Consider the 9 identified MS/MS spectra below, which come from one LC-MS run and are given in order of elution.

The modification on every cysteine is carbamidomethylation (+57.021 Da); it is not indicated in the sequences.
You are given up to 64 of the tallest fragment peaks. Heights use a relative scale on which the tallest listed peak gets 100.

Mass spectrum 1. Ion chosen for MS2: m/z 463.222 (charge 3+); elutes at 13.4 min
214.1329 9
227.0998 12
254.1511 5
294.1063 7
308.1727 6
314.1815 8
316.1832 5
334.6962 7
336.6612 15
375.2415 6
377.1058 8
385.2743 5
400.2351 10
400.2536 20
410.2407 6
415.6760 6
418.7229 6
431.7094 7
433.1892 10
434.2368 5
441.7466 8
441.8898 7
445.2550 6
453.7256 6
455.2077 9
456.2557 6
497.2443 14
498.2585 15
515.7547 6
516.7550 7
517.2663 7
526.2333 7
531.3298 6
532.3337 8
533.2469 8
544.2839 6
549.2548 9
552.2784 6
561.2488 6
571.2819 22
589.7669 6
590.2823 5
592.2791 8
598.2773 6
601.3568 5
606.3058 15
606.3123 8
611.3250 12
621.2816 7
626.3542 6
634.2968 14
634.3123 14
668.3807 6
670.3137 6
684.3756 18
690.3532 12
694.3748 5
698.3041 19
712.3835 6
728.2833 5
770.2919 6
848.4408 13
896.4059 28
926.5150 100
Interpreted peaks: {"b2+": 214.1329, "precursor-CH4SO+++": 441.8898, "b5+": 561.2488, "b11++": 621.2816, "y6-CH4SO+": 626.3542, "b6-CH4SO+": 634.3123, "a6+": 670.3137, "y6+": 690.3532, "b6+": 698.3041}
Call: GREM(+15.99)AHPELGM(+15.99)K - 0.90
Modified residues: oxidation on M4 and oxidation on M11 | Calculated monoisotopic mass: 1386.6384 Da | Share of listed intensity explained: 13% | Protein: Translation initiation factor IF-3 (infC, B8H312) | Location: 129-140 | Residues whose order the peaks leave open: G1-R2, E3-A5, P7-M11

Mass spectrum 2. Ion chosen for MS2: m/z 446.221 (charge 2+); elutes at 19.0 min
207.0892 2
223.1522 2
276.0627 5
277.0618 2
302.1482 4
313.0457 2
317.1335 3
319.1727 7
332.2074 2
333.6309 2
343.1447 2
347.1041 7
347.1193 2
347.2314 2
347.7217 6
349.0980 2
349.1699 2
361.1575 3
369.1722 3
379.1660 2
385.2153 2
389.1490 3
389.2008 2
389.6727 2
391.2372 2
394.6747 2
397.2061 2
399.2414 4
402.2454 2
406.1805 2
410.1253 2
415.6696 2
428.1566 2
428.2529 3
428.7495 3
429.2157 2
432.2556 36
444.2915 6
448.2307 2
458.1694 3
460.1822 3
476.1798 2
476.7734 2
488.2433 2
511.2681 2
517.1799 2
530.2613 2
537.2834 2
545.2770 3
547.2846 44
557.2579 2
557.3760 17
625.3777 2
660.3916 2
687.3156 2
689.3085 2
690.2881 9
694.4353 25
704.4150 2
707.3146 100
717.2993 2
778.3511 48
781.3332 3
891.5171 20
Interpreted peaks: {"CD internal": 276.0627, "y3-NH3+": 302.1482, "y3+": 319.1727, "ACD internal": 347.1041, "CDL internal": 389.1490, "y4+": 432.2556, "b4+": 460.1822, "CDLS internal": 476.1798, "y5-NH3+": 530.2613, "y5+": 547.2846, "y6-H2O+": 689.3085, "y6-NH3+": 690.2881, "y6+": 707.3146, "y7+": 778.3511}
Call: LACDLSGR - 0.99
Modified residues: only the fixed ones | Calculated monoisotopic mass: 890.4280 Da | Share of listed intensity explained: 62% | Protein: Exopolyphosphatase (ppx1, A0A0H3C928) | Location: 438-445 | Residues whose order the peaks leave open: S6-R8

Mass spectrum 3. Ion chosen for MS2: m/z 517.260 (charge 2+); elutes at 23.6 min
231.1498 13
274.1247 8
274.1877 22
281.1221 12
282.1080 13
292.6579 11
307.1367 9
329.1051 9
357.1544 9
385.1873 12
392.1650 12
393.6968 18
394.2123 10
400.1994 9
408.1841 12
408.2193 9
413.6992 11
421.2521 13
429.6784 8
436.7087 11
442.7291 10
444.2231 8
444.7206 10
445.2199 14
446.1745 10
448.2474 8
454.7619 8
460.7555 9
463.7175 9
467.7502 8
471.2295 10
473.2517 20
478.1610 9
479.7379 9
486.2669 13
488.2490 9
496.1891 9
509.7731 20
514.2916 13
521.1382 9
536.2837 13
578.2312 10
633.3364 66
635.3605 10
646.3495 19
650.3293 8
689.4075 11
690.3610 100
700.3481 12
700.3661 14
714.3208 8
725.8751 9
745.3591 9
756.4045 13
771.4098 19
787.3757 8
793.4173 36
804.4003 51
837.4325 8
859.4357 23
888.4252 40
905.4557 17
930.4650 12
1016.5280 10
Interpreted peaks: {"y2+": 274.1877, "y7-H2O++": 393.6968, "y3+": 421.2521, "y8-H2O++": 444.2231, "y9-H2O++": 479.7379, "y4+": 536.2837, "y5+": 633.3364, "y6+": 690.3610, "y7-NH3+": 787.3757, "y7+": 804.4003, "y8-NH3+": 888.4252, "y8+": 905.4557}
Call: GATNGPDFVR - 0.99
Modified residues: none | Calculated monoisotopic mass: 1032.4989 Da | Share of listed intensity explained: 37% | Protein: Exopolyphosphatase GppA (CCNA_01686, A0A0H3C8J7) | Location: 106-115 | Residues whose order the peaks leave open: G1-A2, V9-R10

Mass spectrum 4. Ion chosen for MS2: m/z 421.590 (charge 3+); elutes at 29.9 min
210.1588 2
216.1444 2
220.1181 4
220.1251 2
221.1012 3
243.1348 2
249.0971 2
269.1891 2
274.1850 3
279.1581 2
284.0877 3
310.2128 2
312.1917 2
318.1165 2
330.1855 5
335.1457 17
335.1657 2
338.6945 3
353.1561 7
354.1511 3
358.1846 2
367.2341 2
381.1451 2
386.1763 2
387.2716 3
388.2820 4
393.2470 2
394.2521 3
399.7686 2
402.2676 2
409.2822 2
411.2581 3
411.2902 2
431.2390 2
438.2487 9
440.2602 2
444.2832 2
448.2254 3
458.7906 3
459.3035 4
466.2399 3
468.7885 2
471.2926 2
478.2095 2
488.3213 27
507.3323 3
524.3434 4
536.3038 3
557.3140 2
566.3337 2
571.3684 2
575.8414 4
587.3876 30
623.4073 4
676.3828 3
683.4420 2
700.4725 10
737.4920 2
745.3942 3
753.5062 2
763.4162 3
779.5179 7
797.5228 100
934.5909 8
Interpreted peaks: {"y2+": 274.1850, "PLV internal": 310.2128, "b6-NH3++": 330.1855, "SQH-H2O internal": 335.1457, "b6++": 338.6945, "SQH internal": 353.1561, "y3+": 387.2716, "PLVT internal": 411.2581, "a4+": 438.2487, "b4-H2O+": 448.2254, "y8-H2O++": 458.7906, "b4+": 466.2399, "y4-NH3+": 471.2926, "y4+": 488.3213, "PLVTI internal": 524.3434, "b10-NH3++": 536.3038, "y10-H2O++": 566.3337, "y5+": 587.3876, "b6+": 676.3828, "y6-NH3+": 683.4420, "y6+": 700.4725, "y7-H2O+": 779.5179, "y7+": 797.5228, "y8+": 934.5909}
Call: LSQHPLVTIVR - 0.99
Modified residues: none | Calculated monoisotopic mass: 1261.7507 Da | Share of listed intensity explained: 73% | Protein: Methylenetetrahydrofolate--tRNA-(uracil-5-)-methyltransferase TrmFO (trmFO, Q9A566) | Location: 120-130 | Residues whose order the peaks leave open: L1-Q3, V10-R11

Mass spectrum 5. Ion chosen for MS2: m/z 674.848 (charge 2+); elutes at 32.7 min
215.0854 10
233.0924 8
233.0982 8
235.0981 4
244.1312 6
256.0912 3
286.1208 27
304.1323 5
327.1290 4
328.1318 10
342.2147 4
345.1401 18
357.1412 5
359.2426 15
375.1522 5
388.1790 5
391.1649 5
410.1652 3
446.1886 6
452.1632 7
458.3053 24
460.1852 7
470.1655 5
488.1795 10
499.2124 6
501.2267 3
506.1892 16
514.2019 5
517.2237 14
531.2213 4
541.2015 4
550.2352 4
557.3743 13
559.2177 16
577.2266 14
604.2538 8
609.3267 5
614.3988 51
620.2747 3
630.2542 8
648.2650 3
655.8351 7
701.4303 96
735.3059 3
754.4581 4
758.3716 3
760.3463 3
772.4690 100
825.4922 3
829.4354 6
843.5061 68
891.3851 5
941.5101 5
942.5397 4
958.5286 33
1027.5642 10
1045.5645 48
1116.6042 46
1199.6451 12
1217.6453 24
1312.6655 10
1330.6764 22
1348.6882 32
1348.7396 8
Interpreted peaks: {"b2-H2O+": 215.0854, "b2+": 233.0982, "SGV internal": 244.1312, "b3-H2O+": 286.1208, "b3+": 304.1323, "y3-NH3+": 342.2147, "ASDA internal": 345.1401, "y3+": 359.2426, "TASD internal": 375.1522, "b4+": 391.1649, "y4+": 458.3053, "b5-H2O+": 488.1795, "b5+": 506.1892, "y5+": 557.3743, "b6-H2O+": 559.2177, "b6+": 577.2266, "y13++": 609.3267, "y6+": 614.3988, "a7+": 620.2747, "b7-H2O+": 630.2542, "b7+": 648.2650, "y7+": 701.4303, "b8+": 735.3059, "y8-H2O+": 754.4581, "y8+": 772.4690, "y9-H2O+": 825.4922, "y9+": 843.5061, "b10+": 891.3851, "y10-NH3+": 941.5101, "y10+": 958.5286, "y11-H2O+": 1027.5642, "y11+": 1045.5645, "y12+": 1116.6042, "y13-H2O+": 1199.6451, "y13+": 1217.6453, "precursor+": 1348.6882}
Call: MTASDAASGVVALR - 0.99
Modified residues: none | Calculated monoisotopic mass: 1347.6816 Da | Share of listed intensity explained: 81% | Protein: FeS assembly protein SufD (sufD, A0A0H3C7S9) | Location: 67-80 | Residues whose order the peaks leave open: A12-R14

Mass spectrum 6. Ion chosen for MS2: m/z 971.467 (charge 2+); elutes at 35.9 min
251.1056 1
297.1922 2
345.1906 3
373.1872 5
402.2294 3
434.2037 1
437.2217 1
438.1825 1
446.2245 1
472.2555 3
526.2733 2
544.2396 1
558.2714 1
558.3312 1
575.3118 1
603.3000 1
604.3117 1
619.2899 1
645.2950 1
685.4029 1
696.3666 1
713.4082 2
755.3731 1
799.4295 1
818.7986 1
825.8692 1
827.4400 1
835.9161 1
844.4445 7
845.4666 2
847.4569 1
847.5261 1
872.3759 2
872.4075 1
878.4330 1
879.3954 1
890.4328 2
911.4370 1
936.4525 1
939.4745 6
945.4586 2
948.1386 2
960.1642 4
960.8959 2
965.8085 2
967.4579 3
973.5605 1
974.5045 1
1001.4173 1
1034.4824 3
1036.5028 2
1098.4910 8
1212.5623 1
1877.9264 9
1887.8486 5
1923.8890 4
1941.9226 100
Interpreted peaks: {"a4+": 345.1906, "b4+": 373.1872, "b5+": 472.2555, "y4+": 544.2396, "b6+": 603.3000, "b8+": 844.4445, "y7+": 872.4075, "y15++": 879.3954, "y8+": 1001.4173, "y9-CH4SO+": 1034.4824, "y9+": 1098.4910}
Call: ALGMVMQLPEGDRYSM(+15.99)K - 0.90
Modified residues: oxidation on M16 | Calculated monoisotopic mass: 1940.9158 Da | Share of listed intensity explained: 16% | Protein: ATP-dependent zinc metalloprotease FtsH (ftsH, B8H444) | Location: 441-457 | Residues whose order the peaks leave open: A1-L2, G3-M4, Q7-L8, G11-R13, Y14-K17

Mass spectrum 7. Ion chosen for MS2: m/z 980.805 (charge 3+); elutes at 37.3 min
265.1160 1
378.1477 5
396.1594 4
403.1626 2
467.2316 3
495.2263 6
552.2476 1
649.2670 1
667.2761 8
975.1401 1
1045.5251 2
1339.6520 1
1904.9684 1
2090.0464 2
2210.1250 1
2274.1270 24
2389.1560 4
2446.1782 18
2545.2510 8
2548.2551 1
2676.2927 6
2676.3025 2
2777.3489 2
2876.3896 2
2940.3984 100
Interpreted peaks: {"b2+": 265.1160, "b3-H2O+": 378.1477, "b3+": 396.1594, "MVGD internal": 403.1626, "a4+": 467.2316, "b4+": 495.2263, "b5+": 552.2476, "b6-H2O+": 649.2670, "b6+": 667.2761, "y19++": 1045.5251, "y17+": 1904.9684, "y19+": 2090.0464, "y21-CH4SO+": 2210.1250, "y21+": 2274.1270, "y22+": 2389.1560, "y23+": 2446.1782, "y24+": 2545.2510, "y25+": 2676.2927, "y26+": 2777.3489, "precursor+": 2940.3984}
Call: YTMVGDPSGQVTNNFEIM(+15.99)RPGVGLADR - 0.90
Modified residues: oxidation on M18 | Calculated monoisotopic mass: 2939.3906 Da | Share of listed intensity explained: 96% | Protein: Alkyl hydroperoxide reductase C (CCNA_03012, A0A0H3CDP2) | Location: 94-120 | Residues whose order the peaks leave open: P7-S8, G9-Q10, V11-R27

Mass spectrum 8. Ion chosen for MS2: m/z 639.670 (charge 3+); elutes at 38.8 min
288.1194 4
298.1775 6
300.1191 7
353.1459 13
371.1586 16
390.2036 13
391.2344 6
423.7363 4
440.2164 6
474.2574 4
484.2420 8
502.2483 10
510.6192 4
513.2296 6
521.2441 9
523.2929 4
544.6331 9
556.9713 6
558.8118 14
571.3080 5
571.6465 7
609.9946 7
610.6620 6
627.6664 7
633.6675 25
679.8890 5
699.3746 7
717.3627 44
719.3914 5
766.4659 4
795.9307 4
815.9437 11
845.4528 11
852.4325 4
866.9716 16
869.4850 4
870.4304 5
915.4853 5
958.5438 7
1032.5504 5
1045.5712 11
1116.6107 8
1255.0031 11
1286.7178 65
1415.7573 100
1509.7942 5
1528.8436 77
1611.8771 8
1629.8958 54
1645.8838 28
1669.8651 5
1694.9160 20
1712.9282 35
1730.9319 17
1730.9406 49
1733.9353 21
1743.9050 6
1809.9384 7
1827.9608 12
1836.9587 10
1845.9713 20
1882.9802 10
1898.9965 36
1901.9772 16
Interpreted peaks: {"b3+": 288.1194, "b4-H2O+": 371.1586, "y4+": 390.2036, "a5+": 474.2574, "b5-H2O+": 484.2420, "b5+": 502.2483, "y5+": 521.2441, "y10++": 523.2929, "y11++": 558.8118, "precursor-H2O+++": 633.6675, "y14-H2O++": 699.3746, "y7+": 717.3627, "y8+": 845.4528, "y9+": 958.5438, "y10+": 1045.5712, "y11+": 1116.6107, "y13+": 1286.7178, "y14+": 1415.7573, "b15-H2O+": 1509.7942, "y15+": 1528.8436, "y16-H2O+": 1611.8771, "y16+": 1629.8958, "y17-H2O+": 1712.9282, "y17+": 1730.9319, "y18-H2O+": 1827.9608, "y18+": 1845.9713}
Call: ADTTLEGLASLKPVMGEGK - 0.99
Modified residues: none | Calculated monoisotopic mass: 1915.9925 Da | Share of listed intensity explained: 60% | Protein: acetyl-CoA C-acyltransferase (CCNA_03575, A0A0H3CFB3) | Location: 224-242 | Residues whose order the peaks leave open: G7-L8, P13-V14, G16-K19

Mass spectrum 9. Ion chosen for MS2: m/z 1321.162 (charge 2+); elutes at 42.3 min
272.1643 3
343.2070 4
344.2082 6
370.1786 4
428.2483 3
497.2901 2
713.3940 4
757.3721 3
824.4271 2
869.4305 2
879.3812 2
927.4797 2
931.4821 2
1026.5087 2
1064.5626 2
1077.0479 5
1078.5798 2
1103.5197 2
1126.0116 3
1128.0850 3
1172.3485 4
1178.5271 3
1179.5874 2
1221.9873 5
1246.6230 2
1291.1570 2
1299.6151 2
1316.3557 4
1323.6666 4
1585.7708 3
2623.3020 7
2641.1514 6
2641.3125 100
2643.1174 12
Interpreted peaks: {"y3+": 343.2070, "y7+": 713.3940, "b7+": 757.3721, "y8-NH3+": 824.4271, "b9+": 927.4797, "y21++": 1128.0850, "y15+": 1585.7708, "precursor+": 2641.3125}
Call: LSDAQELGIEALM(+15.99)DQGLQEGLAAPR - 0.90
Modified residues: oxidation on M13 | Calculated monoisotopic mass: 2640.3065 Da | Share of listed intensity explained: 57% | Protein: Phosphoglucosamine mutase (glmM, B8GXK7) | Location: 123-147 | Residues whose order the peaks leave open: L1-A4, Q5-L7, G8-I9, A11-Q18, E19-A22, A23-R25

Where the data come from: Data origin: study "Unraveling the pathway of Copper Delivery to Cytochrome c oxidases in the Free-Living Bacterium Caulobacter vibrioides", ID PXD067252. organism=Caulobacter vibrioides NA1000. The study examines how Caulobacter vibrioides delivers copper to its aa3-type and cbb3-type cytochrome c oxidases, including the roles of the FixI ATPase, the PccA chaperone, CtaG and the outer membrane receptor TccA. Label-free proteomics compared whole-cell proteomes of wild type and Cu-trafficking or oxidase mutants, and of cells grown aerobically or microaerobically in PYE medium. Conditions of this sample: strain: NA1000; material: whole cells. Protease used: trypsin. Acquired on timsTOF Pro.